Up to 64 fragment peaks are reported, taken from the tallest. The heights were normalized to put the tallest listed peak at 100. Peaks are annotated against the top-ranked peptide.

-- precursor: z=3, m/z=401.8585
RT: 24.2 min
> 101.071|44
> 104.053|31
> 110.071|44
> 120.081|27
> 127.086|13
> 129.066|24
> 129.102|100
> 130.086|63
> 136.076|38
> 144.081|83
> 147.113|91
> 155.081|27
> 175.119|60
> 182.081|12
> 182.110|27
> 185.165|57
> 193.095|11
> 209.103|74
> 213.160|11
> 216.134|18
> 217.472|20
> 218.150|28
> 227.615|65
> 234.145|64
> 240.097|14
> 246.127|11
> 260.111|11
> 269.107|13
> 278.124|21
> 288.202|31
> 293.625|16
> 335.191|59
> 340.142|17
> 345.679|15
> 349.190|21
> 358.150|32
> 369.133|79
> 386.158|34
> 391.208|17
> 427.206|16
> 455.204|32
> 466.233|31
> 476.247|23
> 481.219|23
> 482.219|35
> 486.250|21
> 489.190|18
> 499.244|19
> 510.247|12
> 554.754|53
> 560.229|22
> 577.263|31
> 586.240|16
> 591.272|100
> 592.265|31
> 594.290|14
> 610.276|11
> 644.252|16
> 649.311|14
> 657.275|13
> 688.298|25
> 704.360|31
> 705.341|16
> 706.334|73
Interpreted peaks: 147.113: y(1); 234.145: y(2); 335.191: y(3); 466.233: y(4); 594.290: y(5); 209.103: b(2); 369.133: b(3); 482.219: b(4); 610.276: b(5); 129.102: y(1)-H2O; 130.086: y(1)-NH3; 216.134: y(2)-H2O; 577.263: y(5)-NH3; 592.265: b(5)-H2O; 101.071: Imm-Q; 104.053: Imm-M; 110.071: Imm-H
Best hit: AHC[Carbamidomethyl]IQQMTSK (99%)
Modifications: carbamidomethylation on C3
Molecular formula: C48H82N16O16S2
Calculated mass: 1202.5536 Da
Mass error: +0.0 ppm
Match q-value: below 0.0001
From protein: Septin-5 (SEPTIN5, Q99719)
Location: 309-318
Neutral mass: 1202.554 Da
Residues the ladder does not order: A1-H2

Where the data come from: This sample is of Homo sapiens origin. The sample: material: brain tissue; clinical group: idiopathic Parkinson's disease. Digestion: trypsin. Fragmentation was carried out by HCD, with Q Exactive HF as the instrument.